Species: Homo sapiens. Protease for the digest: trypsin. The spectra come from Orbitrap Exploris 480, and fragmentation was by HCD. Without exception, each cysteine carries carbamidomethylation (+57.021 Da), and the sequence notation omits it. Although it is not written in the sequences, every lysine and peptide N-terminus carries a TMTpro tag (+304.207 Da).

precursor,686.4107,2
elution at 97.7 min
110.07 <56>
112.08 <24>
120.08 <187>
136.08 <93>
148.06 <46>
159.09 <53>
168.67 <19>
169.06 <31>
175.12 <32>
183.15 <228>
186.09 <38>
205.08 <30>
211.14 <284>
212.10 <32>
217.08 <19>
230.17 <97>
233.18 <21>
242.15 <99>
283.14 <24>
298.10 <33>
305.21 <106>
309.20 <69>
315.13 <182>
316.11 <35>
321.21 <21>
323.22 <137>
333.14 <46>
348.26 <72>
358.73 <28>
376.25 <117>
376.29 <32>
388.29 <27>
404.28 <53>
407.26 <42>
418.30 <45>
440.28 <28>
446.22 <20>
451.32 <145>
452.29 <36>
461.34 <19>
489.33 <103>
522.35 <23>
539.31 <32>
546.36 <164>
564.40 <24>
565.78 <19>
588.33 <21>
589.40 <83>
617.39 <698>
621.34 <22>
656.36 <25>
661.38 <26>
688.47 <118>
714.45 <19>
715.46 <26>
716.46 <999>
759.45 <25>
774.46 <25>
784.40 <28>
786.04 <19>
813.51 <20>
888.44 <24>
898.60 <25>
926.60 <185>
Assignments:
| m/z | ion |
|---|---|
| 148.06 | y1 |
| 205.08 | y2 |
| 333.14 | y3 |
| 446.22 | y4 |
| 656.36 | y6 |
| 376.25 | b1 |
| 489.33 | b2 |
| 546.36 | b3 |
| 617.39 | b4 |
| 716.46 | b5 |
| 813.51 | b6 |
| 926.60 | b7 |
| 315.13 | y3-H2O |
| 316.11 | y3-NH3 |
| 348.26 | a1 |
| 461.34 | a2 |
| 589.40 | a4 |
| 688.47 | a5 |
| 898.60 | a7 |
| 183.15 | int PL-CO |
| 186.09 | int QG |
| 211.14 | int PL |
| 242.15 | int IQ |
| 452.29 | int PLIQ |
| 305.21 | whole tag |
Rank 1: AIGAVPLIQGE [confident, 99%]
Molecular formula: C56[13C]7H107N13[15N]2O18
Intensity explained: 69%
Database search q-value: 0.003
Protein: Cathepsin D (CTSD, P07339)
Taxon: Homo sapiens
Cleavage: one end was not made by the enzyme